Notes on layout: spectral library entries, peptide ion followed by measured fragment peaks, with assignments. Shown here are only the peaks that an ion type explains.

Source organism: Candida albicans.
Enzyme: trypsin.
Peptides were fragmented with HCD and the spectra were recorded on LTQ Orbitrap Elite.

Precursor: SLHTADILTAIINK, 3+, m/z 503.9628
110.0723,59% <immonium H>
129.1032,56% <y1-H2O>
130.0872,16% <y1-NH3>
145.0981,24% <internal TA-CO>
147.1138,29% <y1>
157.1345,12% <internal AI-CO>
173.0933,33% <internal TA>
173.1295,18% <a2>
185.1296,11% <internal AI>
187.1452,10% <internal LT-CO>
197.1298,9% <internal LT-H2O>
199.1817,17% <internal IL-CO>
201.1247,9% <b2>
215.1403,9% <internal LT>
227.1769,10% <internal IL>
228.1357,11% <internal IN>
239.1159,12% <internal HT>
243.1484,6% <y2-H2O>
244.1304,19% <y2-NH3>
261.1573,79% <y2>
268.1674,6% <internal LTA-H2O>
286.1778,35% <internal LTA>
320.1735,12% <b3-H2O>
338.1840,31% <b3>
357.2168,7% <y3-NH3>
374.2423,50% <y3>
399.2629,7% <internal ILTA>
425.1807,29% <internal HTAD>
439.2324,17% <b4>
487.3277,31% <y4>
492.2584,10% <b5-H2O>
510.2697,12% <b5>
558.3645,31% <y5>
607.2867,19% <b6-H2O>
625.2981,100% <b6>
659.4133,53% <y6>
710.3865,16% <a7>
738.3825,51% <b7>
754.4903,6% <y7-H2O>
851.4675,6% <b8>
Certainty: 0.99

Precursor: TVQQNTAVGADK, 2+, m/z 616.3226
101.0720,34% <immonium Q>
129.0669,6% <internal GA>
129.1033,13% <y1-H2O>
130.0876,6% <y1-NH3>
147.1137,10% <y1>
173.1297,100% <a2>
201.1248,19% <b2>
216.0992,3% <internal NT>
228.1360,3% <internal VQ>
244.1306,3% <y2-H2O>
257.1263,6% <internal QQ>
262.1413,13% <y2>
329.1851,7% <b3>
333.1792,5% <y3>
343.1647,2% <internal VGAD>
390.2010,41% <y4>
489.2704,18% <y5>
507.2574,26% <y10-H2O++>
516.2599,2% <y10++>
560.3091,14% <y6>
661.3549,10% <y7>
758.3689,3% <y8-NH3>
775.3992,19% <y8>
885.4481,4% <y9-H2O>
886.4345,10% <y9-NH3>
903.4601,14% <y9>
1013.5042,3% <y10-H2O>
1014.4938,16% <y10-NH3>
1031.5154,12% <y10>
Certainty: 0.99

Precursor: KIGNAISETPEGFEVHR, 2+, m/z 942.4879
101.1084,7% <a1>
110.0722,10% <immonium H>
172.0727,7% <internal GN>
175.1200,56% <y1>
242.1892,7% <b2>
243.1106,28% <internal GNA>
285.1574,8% <internal IGN>
312.1803,8% <y2>
356.1943,27% <internal IGNA>
396.2260,18% <b4-NH3>
411.2502,19% <y3>
413.2548,8% <b4>
456.2956,13% <a5>
467.2642,18% <b5-NH3>
484.2920,16% <b5>
569.3796,19% <a6>
580.3535,9% <b6-NH3>
597.3760,28% <b6>
684.4048,7% <b7>
744.3847,22% <y6>
813.4466,8% <b8>
914.4981,15% <b9>
933.4850,12% <precursor-H2O++>
933.9818,35% <precursor-NH3++>
970.4805,76% <y8>
1071.5277,38% <y9>
1200.5774,19% <y10>
1287.6046,100% <y11>
1400.6923,34% <y12>
1471.7269,15% <y13>
1472.7393,15% <y13 M+1>
1473.7203,10% <b14>
1585.7733,7% <y14>
1642.7906,22% <y15>
Certainty: 0.99

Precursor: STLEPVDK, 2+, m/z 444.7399
102.0560,9% <immonium E>
129.1031,31% <y1-H2O>
130.0871,21% <y1-NH3>
147.1137,29% <y1>
161.0930,46% <a2>
169.1345,20% <internal PV-CO>
171.0775,14% <b2-H2O>
187.1088,4% <internal VD-CO>
187.1452,20% <internal TL-CO>
189.0882,29% <b2>
197.1297,20% <internal PV>
209.0936,5% <internal EP-H2O>
215.1054,4% <internal VD>
215.1400,22% <internal TL>
225.1234,4% <internal LE-H2O>
227.1031,4% <internal EP>
243.1350,14% <internal LE>
244.1320,9% <y2-H2O>
245.1122,3% <y2-NH3>
262.1411,54% <y2>
284.1621,15% <b3-H2O>
312.1570,25% <internal PVD>
361.2106,10% <y3>
440.2549,5% <y4-H2O>
458.2635,100% <y4>
569.2964,27% <y5-H2O>
587.3071,17% <y5>
700.3920,23% <y6>
Certainty: 0.99